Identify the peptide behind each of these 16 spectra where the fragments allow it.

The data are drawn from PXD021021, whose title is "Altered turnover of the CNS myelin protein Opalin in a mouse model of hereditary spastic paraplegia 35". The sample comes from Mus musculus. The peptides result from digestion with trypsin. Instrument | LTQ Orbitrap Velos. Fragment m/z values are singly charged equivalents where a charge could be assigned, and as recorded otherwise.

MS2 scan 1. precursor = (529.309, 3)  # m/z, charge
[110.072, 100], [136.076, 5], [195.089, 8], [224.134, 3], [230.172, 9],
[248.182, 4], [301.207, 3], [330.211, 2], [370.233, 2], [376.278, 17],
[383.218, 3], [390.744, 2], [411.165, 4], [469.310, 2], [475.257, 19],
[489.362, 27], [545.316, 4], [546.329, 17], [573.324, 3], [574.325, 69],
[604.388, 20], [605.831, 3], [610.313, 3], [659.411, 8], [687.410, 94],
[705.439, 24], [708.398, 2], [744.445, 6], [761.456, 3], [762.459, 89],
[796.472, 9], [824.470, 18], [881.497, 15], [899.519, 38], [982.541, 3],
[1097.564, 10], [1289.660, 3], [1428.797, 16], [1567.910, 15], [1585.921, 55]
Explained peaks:
| m/z | ion |
|---|---|
| 376.278 | y(1) |
| 489.362 | y(2) |
| 604.388 | y(3) |
| 705.439 | y(4) |
| 762.459 | y(5) |
| 899.519 | y(6) |
| 301.207 | b(1) |
| 475.257 | b(2) |
| 574.325 | b(3) |
| 687.410 | b(4) |
| 824.470 | b(5) |
| 881.497 | b(6) |
| 982.541 | b(7) |
| 1097.564 | b(8) |
| 605.831 | b(9)++ |
| 744.445 | y(5)-H2O |
| 546.329 | a(3) |
| 659.411 | a(4) |
| 796.472 | a(5) |
| 1585.921 | parent |
| 195.089 | internal-HG |
| 411.165 | internal-HGTD |
| 110.072 | imm H |
| 230.172 | intact tag |
Sequence: (+229.16)-AC(+71.04)VIHGTDLK(+229.16)
Probability: 0.99
Other contenders: none in contention
Molecular formula: C64[13C]8H122N16[15N]2O19S
Backbone bonds with an ion: 9 of 9
Residues the ladder does not order: none

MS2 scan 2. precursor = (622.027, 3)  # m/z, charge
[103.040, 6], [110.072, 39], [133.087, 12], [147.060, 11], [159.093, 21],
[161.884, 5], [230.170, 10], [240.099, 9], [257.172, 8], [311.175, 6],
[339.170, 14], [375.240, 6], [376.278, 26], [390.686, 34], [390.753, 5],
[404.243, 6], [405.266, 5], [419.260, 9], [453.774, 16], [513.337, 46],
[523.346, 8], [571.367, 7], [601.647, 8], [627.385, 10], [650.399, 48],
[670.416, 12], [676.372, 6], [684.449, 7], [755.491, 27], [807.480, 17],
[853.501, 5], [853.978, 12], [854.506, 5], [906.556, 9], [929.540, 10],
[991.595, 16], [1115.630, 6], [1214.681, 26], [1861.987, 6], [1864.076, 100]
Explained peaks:
| m/z | ion |
|---|---|
| 376.278 | y(1) |
| 513.337 | y(2) |
| 257.172 | y(2)++ |
| 650.399 | y(3) |
| 375.240 | y(4)++ |
| 571.367 | b(3) |
| 684.449 | b(4) |
| 755.491 | b(5) |
| 929.540 | b(6) |
| 1115.630 | b(7) |
| 1214.681 | b(8) |
| 676.372 | b(9)++ |
| 1864.076 | parent |
| 110.072 | imm H |
| 159.093 | imm W |
| 230.170 | intact tag |
Sequence: (+229.16)-ILDIAC(+71.04)WVHHK(+229.16)
Probability: 0.99
Other contenders: none in contention
Molecular formula: C81[13C]8H140N20[15N]2O19S
Backbone bonds with an ion: 8 of 10
Residues the ladder does not order: I1-D3

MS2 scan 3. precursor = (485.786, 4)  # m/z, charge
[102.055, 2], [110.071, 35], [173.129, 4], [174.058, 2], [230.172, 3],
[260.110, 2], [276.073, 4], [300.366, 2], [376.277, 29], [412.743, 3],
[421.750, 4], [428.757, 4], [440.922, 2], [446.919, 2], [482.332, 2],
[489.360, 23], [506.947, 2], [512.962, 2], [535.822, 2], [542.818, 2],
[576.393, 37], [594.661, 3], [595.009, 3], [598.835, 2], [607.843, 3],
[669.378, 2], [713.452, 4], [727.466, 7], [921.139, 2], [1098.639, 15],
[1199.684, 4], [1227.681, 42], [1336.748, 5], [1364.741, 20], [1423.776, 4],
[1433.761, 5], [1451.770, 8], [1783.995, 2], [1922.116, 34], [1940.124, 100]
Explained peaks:
| m/z | ion |
|---|---|
| 376.277 | y(1) |
| 489.360 | y(2) |
| 576.393 | y(3) |
| 713.452 | y(4) |
| 421.750 | y(5)++ |
| 542.818 | y(7)++ |
| 727.466 | b(4) |
| 428.757 | b(5)++ |
| 1098.639 | b(7) |
| 1227.681 | b(8) |
| 1364.741 | b(9) |
| 1451.770 | b(10) |
| 412.743 | y(5)-H2O++ |
| 1423.776 | y(10)-H2O |
| 482.332 | b(2)-NH3 |
| 1433.761 | b(10)-H2O |
| 1199.684 | a(8) |
| 1336.748 | a(9) |
| 1940.124 | parent |
| 102.055 | imm E |
| 110.071 | imm H |
| 230.172 | intact tag |
Sequence: (+229.16)-RILDEIEEHSIK(+229.16)
Probability: 0.99
Other contenders: none in contention
Molecular formula: C80[13C]8H148N20[15N]2O26
Backbone bonds with an ion: 7 of 11
Residues the ladder does not order: R1-D4, I6-E7

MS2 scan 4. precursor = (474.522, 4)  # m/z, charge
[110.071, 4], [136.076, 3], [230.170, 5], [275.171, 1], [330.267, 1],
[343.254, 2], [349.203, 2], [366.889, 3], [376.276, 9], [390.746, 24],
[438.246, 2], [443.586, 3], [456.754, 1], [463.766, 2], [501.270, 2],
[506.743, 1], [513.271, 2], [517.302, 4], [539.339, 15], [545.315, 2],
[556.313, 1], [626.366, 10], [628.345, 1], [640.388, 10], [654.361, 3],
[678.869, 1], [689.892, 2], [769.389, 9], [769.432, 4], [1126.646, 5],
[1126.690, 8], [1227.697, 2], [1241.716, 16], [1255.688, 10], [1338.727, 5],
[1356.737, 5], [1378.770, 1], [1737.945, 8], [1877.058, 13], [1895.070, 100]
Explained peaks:
| m/z | ion |
|---|---|
| 376.276 | y(1) |
| 539.339 | y(2) |
| 640.388 | y(3) |
| 769.432 | y(4) |
| 1126.690 | y(5) |
| 1241.716 | y(6) |
| 1378.770 | y(7) |
| 689.892 | y(7)++ |
| 343.254 | b(1) |
| 517.302 | b(2) |
| 654.361 | b(3) |
| 769.389 | b(4) |
| 1126.646 | b(5) |
| 1255.688 | b(6) |
| 628.345 | b(6)++ |
| 1356.737 | b(7) |
| 678.869 | b(7)++ |
| 1338.727 | b(7)-H2O |
| 626.366 | a(3) |
| 1227.697 | a(6) |
| 1895.070 | parent |
| 110.071 | imm H |
| 136.076 | imm Y |
| 230.170 | intact tag |
Sequence: (+229.16)-LC(+71.04)HDK(+229.16)ETYK(+229.16)
Probability: 0.99
Other contenders: none in contention
Molecular formula: C76[13C]12H142N17[15N]3O23S
Backbone bonds with an ion: 8 of 8
Residues the ladder does not order: none

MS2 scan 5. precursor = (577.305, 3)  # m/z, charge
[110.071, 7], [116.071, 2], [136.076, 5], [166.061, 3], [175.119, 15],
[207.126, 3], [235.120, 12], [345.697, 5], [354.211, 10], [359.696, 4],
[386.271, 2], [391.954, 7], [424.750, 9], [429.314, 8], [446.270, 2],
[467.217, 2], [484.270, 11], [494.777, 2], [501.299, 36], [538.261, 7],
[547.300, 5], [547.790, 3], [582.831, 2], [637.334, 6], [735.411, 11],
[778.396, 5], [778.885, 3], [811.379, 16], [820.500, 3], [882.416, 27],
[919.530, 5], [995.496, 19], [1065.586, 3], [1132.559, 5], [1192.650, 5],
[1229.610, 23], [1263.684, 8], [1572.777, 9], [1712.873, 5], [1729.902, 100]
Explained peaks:
| m/z | ion |
|---|---|
| 175.119 | y(1) |
| 538.261 | y(4) |
| 637.334 | y(5) |
| 811.379 | y(6) |
| 882.416 | y(7) |
| 995.496 | y(8) |
| 1132.559 | y(9) |
| 1229.610 | y(10) |
| 386.271 | b(1) |
| 501.299 | b(2) |
| 735.411 | b(4) |
| 424.750 | b(5)++ |
| 919.530 | b(6) |
| 547.300 | b(7)++ |
| 1192.650 | b(8) |
| 1263.684 | b(9) |
| 778.396 | b(11)++ |
| 484.270 | b(2)-NH3 |
| 359.696 | b(4)-NH3++ |
| 1729.902 | parent |
| 207.126 | internal-PH-CO |
| 235.120 | internal-PH |
| 110.071 | imm H |
| 136.076 | imm Y |
Sequence: (+229.16)-RDPHLAC(+71.04)VAYER
Probability: 0.99
Other contenders: none in contention
Molecular formula: C72[13C]4H121N22[15N]O21S
Backbone bonds with an ion: 10 of 11
Residues the ladder does not order: Y10-E11

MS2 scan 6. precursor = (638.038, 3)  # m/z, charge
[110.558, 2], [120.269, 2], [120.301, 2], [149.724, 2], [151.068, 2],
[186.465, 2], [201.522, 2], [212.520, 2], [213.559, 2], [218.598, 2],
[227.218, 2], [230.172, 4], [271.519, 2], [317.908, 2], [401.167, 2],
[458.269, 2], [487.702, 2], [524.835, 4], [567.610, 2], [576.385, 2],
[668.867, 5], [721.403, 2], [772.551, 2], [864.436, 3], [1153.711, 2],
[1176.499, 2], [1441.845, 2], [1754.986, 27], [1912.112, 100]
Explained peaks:
| m/z | ion |
|---|---|
| 576.385 | y(3) |
| 524.835 | y(5)++ |
| 864.436 | b(6) |
| 668.867 | b(8)++ |
| 230.172 | intact tag |
Sequence: (+229.16)-SGEVFDK(+229.16)DLSK(+229.16)
Probability: 0.60
Other contenders: none in contention

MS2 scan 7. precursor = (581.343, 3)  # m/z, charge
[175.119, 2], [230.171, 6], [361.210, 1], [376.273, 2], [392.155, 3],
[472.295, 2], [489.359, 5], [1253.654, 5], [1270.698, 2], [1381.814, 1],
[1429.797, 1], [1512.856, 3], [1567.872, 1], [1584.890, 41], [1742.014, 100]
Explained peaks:
| m/z | ion |
|---|---|
| 376.273 | y(1) |
| 489.359 | y(2) |
| 1381.814 | y(7) |
| 361.210 | b(1) |
| 1253.654 | b(6) |
| 1742.014 | parent |
| 230.171 | intact tag |
Sequence: (+229.16)-MQK(+229.16)YEDIK(+229.16)
Probability: 0.90
Other contenders: none in contention
Molecular formula: C70[13C]12H135N14[15N]3O21S
Backbone bonds with an ion: 3 of 7
Residues the ladder does not order: Q2-D6

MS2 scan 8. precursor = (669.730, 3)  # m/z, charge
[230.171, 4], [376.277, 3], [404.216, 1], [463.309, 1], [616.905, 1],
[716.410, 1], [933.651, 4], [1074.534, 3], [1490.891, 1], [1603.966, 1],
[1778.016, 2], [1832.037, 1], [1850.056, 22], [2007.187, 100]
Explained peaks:
| m/z | ion |
|---|---|
| 376.277 | y(1) |
| 463.309 | y(2) |
| 933.651 | y(4) |
| 616.905 | y(7)++ |
| 1490.891 | y(9) |
| 1603.966 | y(10) |
| 404.216 | b(1) |
| 1074.534 | b(7) |
| 716.410 | b(8)++ |
| 2007.187 | parent |
| 230.171 | intact tag |
Sequence: (+229.16)-C(+71.04)IEEAIDK(+229.16)LSK(+229.16)
Probability: 0.90
Other contenders: none in contention
Molecular formula: C80[13C]12H158N17[15N]3O26S
Backbone bonds with an ion: 7 of 10
Residues the ladder does not order: A5-D7

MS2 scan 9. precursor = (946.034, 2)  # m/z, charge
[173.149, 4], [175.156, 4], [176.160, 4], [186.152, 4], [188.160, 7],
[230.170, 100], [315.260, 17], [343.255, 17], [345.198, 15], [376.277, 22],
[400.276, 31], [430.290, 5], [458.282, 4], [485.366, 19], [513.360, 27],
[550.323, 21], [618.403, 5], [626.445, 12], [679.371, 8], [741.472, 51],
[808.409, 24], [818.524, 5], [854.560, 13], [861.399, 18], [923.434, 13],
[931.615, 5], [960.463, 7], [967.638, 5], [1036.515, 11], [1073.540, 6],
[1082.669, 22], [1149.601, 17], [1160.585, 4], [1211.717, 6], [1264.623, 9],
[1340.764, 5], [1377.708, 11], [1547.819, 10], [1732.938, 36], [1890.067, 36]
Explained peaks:
| m/z | ion |
|---|---|
| 376.277 | y(1) |
| 618.403 | y(3) |
| 818.524 | y(5) |
| 345.198 | b(1) |
| 458.282 | b(2) |
| 861.399 | b(5) |
| 960.463 | b(6) |
| 1160.585 | b(8) |
| 430.290 | a(2) |
| 230.170 | intact tag |
Sequence: (+229.16)-DIC(+71.04)NDVLSLLEK(+229.16)
Probability: 0.90
Other contenders: none in contention
Molecular formula: C77[13C]8H145N17[15N]2O26S
Backbone bonds with an ion: 8 of 11
Residues the ladder does not order: C3-D5, L10-E11
Probably co-isolated: (+229.16)-LGILDLLDEEC(+71.04)K(+229.16), 2+, precursor 945.54. Ions: b(2) 400.276, b(3) 513.360, y(2) 550.323, b(4) 626.445, b(5) 741.472, y(4) 808.409, b(6) 854.560, y(5) 923.434, b(7) 967.638, y(6) 1036.515, b(8) 1082.669, y(7) 1149.601, b(9) 1211.717, y(9) 1377.708, y(11) 1547.819

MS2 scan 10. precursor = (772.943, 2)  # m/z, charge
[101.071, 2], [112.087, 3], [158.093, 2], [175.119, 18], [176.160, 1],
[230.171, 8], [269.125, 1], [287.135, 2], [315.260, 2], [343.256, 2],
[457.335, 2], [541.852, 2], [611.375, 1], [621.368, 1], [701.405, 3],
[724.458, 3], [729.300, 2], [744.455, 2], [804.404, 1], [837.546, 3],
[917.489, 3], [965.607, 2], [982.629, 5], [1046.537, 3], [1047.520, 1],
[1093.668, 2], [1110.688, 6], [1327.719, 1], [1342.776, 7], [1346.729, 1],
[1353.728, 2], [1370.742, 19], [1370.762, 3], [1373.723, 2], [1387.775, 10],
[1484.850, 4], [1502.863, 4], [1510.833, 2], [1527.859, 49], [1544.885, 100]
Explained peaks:
| m/z | ion |
|---|---|
| 175.119 | y(1) |
| 804.404 | y(6) |
| 917.489 | y(7) |
| 1046.537 | y(8) |
| 343.256 | b(1) |
| 982.629 | b(6) |
| 1110.688 | b(7) |
| 621.368 | b(8)++ |
| 1370.762 | b(9) |
| 158.093 | y(1)-NH3 |
| 287.135 | y(2)-NH3 |
| 611.375 | b(3)-NH3 |
| 724.458 | b(4)-NH3 |
| 837.546 | b(5)-NH3 |
| 965.607 | b(6)-NH3 |
| 1093.668 | b(7)-NH3 |
| 315.260 | a(1) |
| 1342.776 | a(9) |
| 1544.885 | parent |
| 101.071 | imm Q |
| 112.087 | imm R-NH3 |
| 230.171 | intact tag |
Sequence: (+229.16)-IRELLQQMER
Probability: 0.99
Other contenders: none in contention
Molecular formula: C63[13C]4H118N19[15N]O19S
Backbone bonds with an ion: 8 of 9
Residues the ladder does not order: L5-Q6

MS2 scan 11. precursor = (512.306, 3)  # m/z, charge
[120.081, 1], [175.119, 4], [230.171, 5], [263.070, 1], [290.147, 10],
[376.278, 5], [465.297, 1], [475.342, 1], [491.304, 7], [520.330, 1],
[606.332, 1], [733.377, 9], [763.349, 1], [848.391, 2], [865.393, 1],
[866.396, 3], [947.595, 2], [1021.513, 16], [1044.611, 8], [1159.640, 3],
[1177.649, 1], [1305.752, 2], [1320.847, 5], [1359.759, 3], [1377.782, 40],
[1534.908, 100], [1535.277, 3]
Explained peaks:
| m/z | ion |
|---|---|
| 376.278 | y(1) |
| 491.304 | y(2) |
| 606.332 | y(3) |
| 1320.847 | y(5) |
| 465.297 | b(4)++ |
| 1044.611 | b(5) |
| 1159.640 | b(6) |
| 1534.908 | parent |
| 230.171 | intact tag |
Sequence: (+42.01)-GDK(+229.16)K(+229.16)DDK(+229.16)
Probability: 0.90
Other contenders: none in contention
Molecular formula: C58[13C]12H118N13[15N]3O21
Backbone bonds with an ion: 4 of 6
Residues the ladder does not order: G1-D2

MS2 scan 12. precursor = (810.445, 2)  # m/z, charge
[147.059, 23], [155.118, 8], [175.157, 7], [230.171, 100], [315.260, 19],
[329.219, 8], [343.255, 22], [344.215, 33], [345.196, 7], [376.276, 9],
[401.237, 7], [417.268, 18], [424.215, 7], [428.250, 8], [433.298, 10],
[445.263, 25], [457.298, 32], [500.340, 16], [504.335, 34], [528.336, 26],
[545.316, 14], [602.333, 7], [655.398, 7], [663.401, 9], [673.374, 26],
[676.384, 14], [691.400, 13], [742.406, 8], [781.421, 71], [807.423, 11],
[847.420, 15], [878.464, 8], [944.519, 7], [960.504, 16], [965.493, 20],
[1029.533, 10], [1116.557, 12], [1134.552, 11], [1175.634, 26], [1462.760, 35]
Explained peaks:
| m/z | ion |
|---|---|
| 376.276 | y(1) |
| 433.298 | y(2) |
| 504.335 | y(3) |
| 676.384 | y(5) |
| 807.423 | y(6) |
| 878.464 | y(7) |
| 965.493 | y(8) |
| 1175.634 | y(10) |
| 344.215 | b(1) |
| 445.263 | b(2) |
| 655.398 | b(4) |
| 1116.557 | b(9) |
| 602.333 | y(4)-NH3 |
| 417.268 | a(2) |
| 230.171 | intact tag |
Sequence: (+229.16)-NTPISAMGDAGK(+229.16)
Probability: 0.99
Other contenders: none in contention
Molecular formula: C63[13C]8H120N16[15N]2O22S
Backbone bonds with an ion: 9 of 11
Residues the ladder does not order: P3-I4, G8-D9

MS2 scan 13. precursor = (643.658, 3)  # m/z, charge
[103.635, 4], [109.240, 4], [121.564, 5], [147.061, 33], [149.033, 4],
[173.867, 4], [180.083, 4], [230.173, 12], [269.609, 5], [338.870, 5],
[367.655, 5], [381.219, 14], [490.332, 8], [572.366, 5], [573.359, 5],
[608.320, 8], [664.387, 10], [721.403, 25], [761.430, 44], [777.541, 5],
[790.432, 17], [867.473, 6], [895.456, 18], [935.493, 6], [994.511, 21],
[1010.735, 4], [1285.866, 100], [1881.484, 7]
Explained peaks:
| m/z | ion |
|---|---|
| 761.430 | y(4) |
| 381.219 | y(4)++ |
| 721.403 | b(4) |
| 994.511 | b(6) |
Sequence: (+229.16)-FC(+71.04)GLC(+71.04)VC(+71.04)PC(+71.04)NK(+229.16)
Probability: 0.90
Other contenders: none in contention
Molecular formula: C77[13C]8H139N19[15N]2O21S4
Backbone bonds with an ion: 3 of 10
Residues the ladder does not order: F1-L4, C5-V6, P8-K11

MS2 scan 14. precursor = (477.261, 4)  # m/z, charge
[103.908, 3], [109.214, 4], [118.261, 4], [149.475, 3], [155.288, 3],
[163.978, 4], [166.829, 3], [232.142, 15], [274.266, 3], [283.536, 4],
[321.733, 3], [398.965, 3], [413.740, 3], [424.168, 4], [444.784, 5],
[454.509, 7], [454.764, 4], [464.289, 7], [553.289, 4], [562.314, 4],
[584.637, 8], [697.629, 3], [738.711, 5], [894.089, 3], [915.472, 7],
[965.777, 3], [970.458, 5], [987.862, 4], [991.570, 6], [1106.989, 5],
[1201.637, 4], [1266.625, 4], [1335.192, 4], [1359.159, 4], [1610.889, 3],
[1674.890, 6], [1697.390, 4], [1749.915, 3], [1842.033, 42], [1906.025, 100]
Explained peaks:
| m/z | ion |
|---|---|
| 232.142 | y(2) |
| 915.472 | y(8) |
| 991.570 | b(4) |
| 1674.890 | b(10) |
| 1610.889 | b(10)-CH4SO |
| 1906.025 | parent |
Sequence: (+229.16)-M(+15.99)K(+229.16)QEPVRTDDGR
Probability: 0.60
Other contenders: none in contention

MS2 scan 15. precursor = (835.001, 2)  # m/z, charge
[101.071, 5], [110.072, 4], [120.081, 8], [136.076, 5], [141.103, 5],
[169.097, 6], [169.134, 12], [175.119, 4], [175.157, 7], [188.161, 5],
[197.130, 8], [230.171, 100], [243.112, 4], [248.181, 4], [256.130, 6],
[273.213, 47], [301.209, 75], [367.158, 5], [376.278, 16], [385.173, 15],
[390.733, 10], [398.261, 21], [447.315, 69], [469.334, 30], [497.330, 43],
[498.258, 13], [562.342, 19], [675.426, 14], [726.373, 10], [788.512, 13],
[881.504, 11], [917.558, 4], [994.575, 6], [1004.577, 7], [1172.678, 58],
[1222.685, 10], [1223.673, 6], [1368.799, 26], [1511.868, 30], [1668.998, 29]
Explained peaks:
| m/z | ion |
|---|---|
| 376.278 | y(1) |
| 447.315 | y(2) |
| 562.342 | y(3) |
| 675.426 | y(4) |
| 788.512 | y(5) |
| 917.558 | y(6) |
| 1172.678 | y(9) |
| 1368.799 | y(11) |
| 301.209 | b(1) |
| 398.261 | b(2) |
| 497.330 | b(3) |
| 881.504 | b(7) |
| 994.575 | b(8) |
| 1222.685 | b(10) |
| 273.213 | a(1) |
| 469.334 | a(3) |
| 1668.998 | parent |
| 141.103 | internal-PA-CO |
| 169.097 | internal-PA |
| 169.134 | internal-PV-CO |
| 197.130 | internal-PV |
| 256.130 | internal-PAS |
| 385.173 | internal-PASE |
| 498.258 | internal-PASEL |
| 230.171 | intact tag |
Sequence: (+229.16)-APVPASELLDAK(+229.16)
Probability: 0.99
Other contenders: none in contention
Molecular formula: C70[13C]8H131N15[15N]2O22
Backbone bonds with an ion: 9 of 11
Residues the ladder does not order: P4-S6

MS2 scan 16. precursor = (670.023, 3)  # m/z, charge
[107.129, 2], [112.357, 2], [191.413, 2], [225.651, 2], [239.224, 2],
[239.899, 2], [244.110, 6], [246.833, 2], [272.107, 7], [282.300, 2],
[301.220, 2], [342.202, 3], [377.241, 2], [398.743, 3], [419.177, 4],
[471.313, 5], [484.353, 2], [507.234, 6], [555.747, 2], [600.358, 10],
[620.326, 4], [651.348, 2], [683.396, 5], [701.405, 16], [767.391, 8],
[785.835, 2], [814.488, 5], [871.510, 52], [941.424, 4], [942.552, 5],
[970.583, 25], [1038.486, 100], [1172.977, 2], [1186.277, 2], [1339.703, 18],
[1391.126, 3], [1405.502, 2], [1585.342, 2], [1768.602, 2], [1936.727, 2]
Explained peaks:
| m/z | ion |
|---|---|
| 507.234 | y(5) |
| 620.326 | y(6) |
| 767.391 | y(7) |
| 941.424 | y(8) |
| 1038.486 | y(9) |
| 471.313 | b(3) |
| 600.358 | b(4) |
| 701.405 | b(5) |
| 814.488 | b(6) |
| 871.510 | b(7) |
| 970.583 | b(8) |
| 683.396 | b(5)-H2O |
| 244.110 | internal-PC(+71.04)-CO |
| 272.107 | internal-PC(+71.04) |
| 419.177 | internal-PC(+71.04)F |
Sequence: (+229.16)-AAVETLGVPC(+71.04)FLGGMSR
Probability: 0.99
Other contenders: none in contention
Molecular formula: C85[13C]4H147N22[15N]O25S2
Backbone bonds with an ion: 10 of 16
Residues the ladder does not order: A1-V3, G13-R17